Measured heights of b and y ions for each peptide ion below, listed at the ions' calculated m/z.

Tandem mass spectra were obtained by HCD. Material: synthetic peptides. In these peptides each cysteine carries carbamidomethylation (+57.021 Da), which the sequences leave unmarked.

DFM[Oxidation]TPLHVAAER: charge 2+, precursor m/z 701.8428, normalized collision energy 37
175.119; 39% (y1)
263.103; 20% (b2)
304.162; 4% (y2)
341.685; 23% (y6²⁺)
375.199; 7% (y3)
398.227; 6% (y7²⁺)
410.138; 21% (b3)
446.236; 34% (y4)
446.754; 16% (y8²⁺)
497.277; 7% (y9²⁺)
545.304; 33% (y5)
570.795; 3% (y10²⁺)
682.363; 41% (y6)
795.447; 18% (y7)
892.500; 100% (y8)
993.548; 20% (y9)

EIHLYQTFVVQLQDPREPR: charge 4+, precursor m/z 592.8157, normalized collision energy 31
175.119; 5% (y1)
243.134; 1% (b2)
247.142; 2% (b4²⁺)
272.172; 51% (y2)
327.688; 100% (y5²⁺)
380.193; 11% (b3)
385.201; 1% (y6²⁺)
392.703; 1% (b6²⁺)
401.214; 2% (y3)
413.226; 1% (y10³⁺)
443.227; 6% (b7²⁺)
449.230; 6% (y7²⁺)
493.277; 12% (b4)
505.773; 18% (y8²⁺)
516.761; 1% (b8²⁺)
569.802; 45% (y9²⁺)
619.336; 91% (y10²⁺)
654.368; 40% (y5)
656.340; 12% (b5)
668.870; 72% (y11²⁺)
742.404; 18% (y12²⁺)
769.395; 11% (y6)
784.399; 14% (b6)
792.928; 6% (y13²⁺)
885.446; 19% (b7)
1032.515; 10% (b8)
1131.583; 7% (b9)

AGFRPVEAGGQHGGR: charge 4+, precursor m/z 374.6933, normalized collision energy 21
129.066; 5% (b2)
175.119; 1% (y1)
213.614; 4% (y4²⁺)
216.621; 1% (b4²⁺)
223.446; 1% (y7³⁺)
232.140; 1% (y2)
247.125; 1% (y8³⁺)
265.148; 2% (b5²⁺)
276.134; 1% (b3)
277.643; 1% (y5²⁺)
289.162; 5% (y3)
290.139; 1% (y9³⁺)
306.154; 3% (y6²⁺)
314.682; 1% (b6²⁺)
334.665; 11% (y7²⁺)
355.513; 1% (y11³⁺)
370.183; 18% (y8²⁺)
379.203; 2% (b7²⁺)
407.546; 6% (y12³⁺)
414.722; 1% (b8²⁺)
426.221; 6% (y4)
432.235; 2% (b4)
434.705; 5% (y9²⁺)
443.233; 1% (b9²⁺)
456.569; 46% (y13³⁺)
471.743; 1% (b10²⁺)
475.576; 100% (y14³⁺)
484.239; 1% (y10²⁺)
532.765; 2% (y11²⁺)
554.279; 1% (y5)
610.816; 1% (y12²⁺)
611.301; 1% (y6)
628.357; 3% (b6)
668.322; 2% (y7)
739.359; 1% (y8)
757.399; 3% (b7)
868.402; 1% (y9)
885.458; 1% (b9)
942.479; 1% (b10)